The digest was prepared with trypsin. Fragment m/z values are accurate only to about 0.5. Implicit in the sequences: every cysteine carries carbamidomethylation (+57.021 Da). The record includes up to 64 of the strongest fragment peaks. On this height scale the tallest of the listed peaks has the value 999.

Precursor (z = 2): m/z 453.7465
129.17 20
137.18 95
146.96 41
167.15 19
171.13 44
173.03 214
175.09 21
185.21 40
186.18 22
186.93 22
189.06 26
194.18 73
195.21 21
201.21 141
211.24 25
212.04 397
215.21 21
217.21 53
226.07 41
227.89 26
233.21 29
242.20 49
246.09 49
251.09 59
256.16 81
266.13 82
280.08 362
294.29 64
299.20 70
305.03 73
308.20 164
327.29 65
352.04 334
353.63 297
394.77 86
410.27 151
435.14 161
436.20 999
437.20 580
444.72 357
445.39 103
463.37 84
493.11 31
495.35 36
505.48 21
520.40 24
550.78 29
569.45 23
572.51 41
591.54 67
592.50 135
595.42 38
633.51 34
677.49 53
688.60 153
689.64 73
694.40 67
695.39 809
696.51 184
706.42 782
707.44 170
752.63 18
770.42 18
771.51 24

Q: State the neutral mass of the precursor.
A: A neutral mass of 905.478 Da follows from (m/z − 1.00728) × 2.

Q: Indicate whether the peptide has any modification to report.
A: Yes, the peptide carries a heavy SILAC label on K5 and a heavy SILAC label on K8.

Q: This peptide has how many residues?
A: It has 8 residues.

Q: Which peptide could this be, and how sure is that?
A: SINEK[+8.0142]DGK[+8.0142] (99%)

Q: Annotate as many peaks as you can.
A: y2 at 212.04, y3 at 327.29, y4 at 463.37, y5 at 592.50, y6 at 706.42, y6++ at 353.63, y7++ at 410.27, b2 at 201.21, b6 at 695.39, y1-H2O at 137.18, y2-H2O at 194.18, b6-H2O at 677.49, prec-H2O++ at 444.72, b6 M+1 at 696.51, y6 M+1 at 707.44

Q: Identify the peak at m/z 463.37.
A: Peak at m/z 463.37, assigned y4: the last 4 residues (KDGK), charge 1+.

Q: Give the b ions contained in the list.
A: b2 and b6.

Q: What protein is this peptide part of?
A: Thioredoxin reductase (trxB, P66010), residues 205 to 212.

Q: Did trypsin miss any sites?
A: Missed cleavages: none.